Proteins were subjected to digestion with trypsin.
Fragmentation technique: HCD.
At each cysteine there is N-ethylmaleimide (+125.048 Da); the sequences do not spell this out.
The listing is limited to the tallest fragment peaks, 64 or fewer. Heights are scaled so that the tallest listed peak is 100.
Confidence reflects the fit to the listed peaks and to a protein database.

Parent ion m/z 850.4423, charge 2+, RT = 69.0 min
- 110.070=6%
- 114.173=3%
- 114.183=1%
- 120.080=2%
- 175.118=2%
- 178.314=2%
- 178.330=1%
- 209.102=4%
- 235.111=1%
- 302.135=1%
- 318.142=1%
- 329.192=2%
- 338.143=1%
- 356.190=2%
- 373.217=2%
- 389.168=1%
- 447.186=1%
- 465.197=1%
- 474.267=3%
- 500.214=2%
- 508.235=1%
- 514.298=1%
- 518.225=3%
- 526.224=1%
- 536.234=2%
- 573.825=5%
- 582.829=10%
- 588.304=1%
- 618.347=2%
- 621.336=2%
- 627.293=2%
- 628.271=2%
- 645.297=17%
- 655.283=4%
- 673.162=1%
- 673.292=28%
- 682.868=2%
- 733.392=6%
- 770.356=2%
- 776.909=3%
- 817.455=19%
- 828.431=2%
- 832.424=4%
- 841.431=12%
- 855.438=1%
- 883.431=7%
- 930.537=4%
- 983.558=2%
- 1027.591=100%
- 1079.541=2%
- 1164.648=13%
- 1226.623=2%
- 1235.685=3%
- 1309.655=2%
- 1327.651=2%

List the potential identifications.
FSTEAHPLPVFTPTR (prob. 99%)

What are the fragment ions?
1027.59: y9
673.29: b6
817.46: y7
645.30: a6
1164.65: y10
841.43: precursor-H2O²⁺
582.83: y10²⁺
883.43: b8
110.07: imm H
733.39: y13²⁺
573.83: y10-H2O²⁺
930.54: y8
655.28: b6-H2O
209.10: AH internal
1235.69: y11
776.91: y14²⁺
518.23: b5-H2O
474.27: y4
618.35: y11²⁺
682.87: y12²⁺
1226.62: b11
536.23: b5
175.12: y1
356.19: y3-NH3
373.22: y3
1309.66: b12-H2O
621.34: y5
120.08: imm F
1079.54: b10
855.44: a8
447.19: b4-H2O
338.14: EAH internal
465.20: b4
389.17: STEA internal
302.14: TEA internal
508.24: a5
514.30: y9²⁺
318.14: b3-H2O

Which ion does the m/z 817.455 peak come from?
The signal at m/z 817.455 corresponds to y7, namely the last 7 residues (PVFTPTR), charge 1+.

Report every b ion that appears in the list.
b4, b5, b6, b8, b10 and b11.

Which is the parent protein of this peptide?
alpha-1,2-Mannosidase (AAT19DRAFT_8932, A0A2T0AIP5, Rhodotorula toruloides), residues 560 to 574; number of other genes with the same peptide: 2.

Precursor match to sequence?
Expected m/z 850.4438; deviation -1.7 ppm.